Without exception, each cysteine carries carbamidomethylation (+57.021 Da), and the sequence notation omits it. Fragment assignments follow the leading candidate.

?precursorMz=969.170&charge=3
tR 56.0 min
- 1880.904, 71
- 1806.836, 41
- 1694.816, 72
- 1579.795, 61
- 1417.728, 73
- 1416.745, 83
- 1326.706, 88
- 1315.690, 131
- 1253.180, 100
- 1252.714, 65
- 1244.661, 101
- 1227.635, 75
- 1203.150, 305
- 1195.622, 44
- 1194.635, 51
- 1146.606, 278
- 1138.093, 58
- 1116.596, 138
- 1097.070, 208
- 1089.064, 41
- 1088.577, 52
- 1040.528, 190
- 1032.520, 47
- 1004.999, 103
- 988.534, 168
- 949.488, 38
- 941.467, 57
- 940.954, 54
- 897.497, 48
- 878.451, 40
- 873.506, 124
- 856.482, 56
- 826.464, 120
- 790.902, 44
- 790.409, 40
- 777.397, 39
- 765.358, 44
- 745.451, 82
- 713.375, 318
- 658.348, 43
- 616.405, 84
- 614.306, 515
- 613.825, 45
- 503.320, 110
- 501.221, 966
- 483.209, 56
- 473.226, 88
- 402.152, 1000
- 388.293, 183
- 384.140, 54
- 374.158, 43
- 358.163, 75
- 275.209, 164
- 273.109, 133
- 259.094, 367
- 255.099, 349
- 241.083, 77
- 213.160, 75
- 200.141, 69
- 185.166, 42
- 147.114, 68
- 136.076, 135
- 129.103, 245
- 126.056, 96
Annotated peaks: 147.114: y1, 275.209: y2, 388.293: y3, 503.320: y4, 616.405: y5, 745.451: y6, 873.506: y7, 988.534: y8, 1116.596: y9, 1244.661: y10, 1315.690: y11, 658.348: y11²⁺, 1416.745: y12, 1579.795: y13, 790.409: y13²⁺, 1694.816: y14, 1880.904: y15, 940.954: y15²⁺, 1004.999: y16²⁺, 1040.528: y17²⁺, 1097.070: y18²⁺, 1146.606: y19²⁺, 1203.150: y20²⁺, 273.109: b2, 402.152: b3, 501.221: b4, 614.306: b5, 713.375: b6, 826.464: b7, 897.497: b8, 1326.706: b11, 129.103: y1-H2O, 856.482: y7-NH3, 1227.635: y10-NH3, 613.825: y10-H2O²⁺, 1138.093: y19-NH3²⁺, 255.099: b2-H2O, 384.140: b3-H2O, 483.209: b4-H2O, 1194.635: b10-NH3, 374.158: a3, 473.226: a4, 185.166: int. VI-CO, 200.141: int. AK, 213.160: int. VI, 241.083: int. EE-H2O, 259.094: int. EE, 358.163: int. EEV, 136.076: imm. Y
Candidates, best first:
  [+42.0106]-TEEVIVIAKWDYTAQQDQELDIKK - 0.99
Calculated monoisotopic mass: 2904.4757 Da
Intensity explained: 91%
From protein: Cytoplasmic protein NCK2 (NCK2, O43639)
Position in protein: 2-25
Neutral mass: 2904.488 Da

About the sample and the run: The sample material stems from Homo sapiens. Proteolysis was carried out with trypsin. The fragmentation method was HCD.